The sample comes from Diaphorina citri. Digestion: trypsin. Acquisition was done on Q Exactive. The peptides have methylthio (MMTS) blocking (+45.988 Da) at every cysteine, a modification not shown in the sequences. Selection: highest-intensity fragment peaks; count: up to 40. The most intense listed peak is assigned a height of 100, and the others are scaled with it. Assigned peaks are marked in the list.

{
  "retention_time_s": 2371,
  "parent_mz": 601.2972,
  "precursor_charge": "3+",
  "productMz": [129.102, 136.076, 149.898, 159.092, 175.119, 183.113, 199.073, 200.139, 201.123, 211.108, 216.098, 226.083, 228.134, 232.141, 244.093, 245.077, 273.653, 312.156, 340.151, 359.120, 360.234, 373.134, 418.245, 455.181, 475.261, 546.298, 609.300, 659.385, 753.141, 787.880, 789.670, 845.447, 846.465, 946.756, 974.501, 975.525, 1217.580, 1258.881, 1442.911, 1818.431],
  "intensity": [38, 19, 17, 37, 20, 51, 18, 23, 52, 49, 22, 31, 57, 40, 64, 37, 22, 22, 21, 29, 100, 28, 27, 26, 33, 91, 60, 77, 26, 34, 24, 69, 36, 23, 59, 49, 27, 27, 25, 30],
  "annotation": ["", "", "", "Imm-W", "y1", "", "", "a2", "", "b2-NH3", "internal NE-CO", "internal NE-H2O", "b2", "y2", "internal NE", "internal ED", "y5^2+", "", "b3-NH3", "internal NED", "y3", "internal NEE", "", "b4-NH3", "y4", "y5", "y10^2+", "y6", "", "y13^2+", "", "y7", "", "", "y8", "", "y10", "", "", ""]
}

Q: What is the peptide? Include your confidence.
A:
1) LNEDINEEWLADKGR: 0.99

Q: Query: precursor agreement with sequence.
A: The deviation from the calculated m/z of 601.2954 is +3.1 ppm.

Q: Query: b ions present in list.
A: b2.

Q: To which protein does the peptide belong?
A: NADH-ubiquinone oxidoreductase 75 kDa subunit, mitochondrial (LOC103507325, A0A3Q0ITM9), residues 24 to 38.

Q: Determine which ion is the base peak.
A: The ion observed at m/z 360.234 is y3. It represents the last 3 residues (KGR), charge 1+.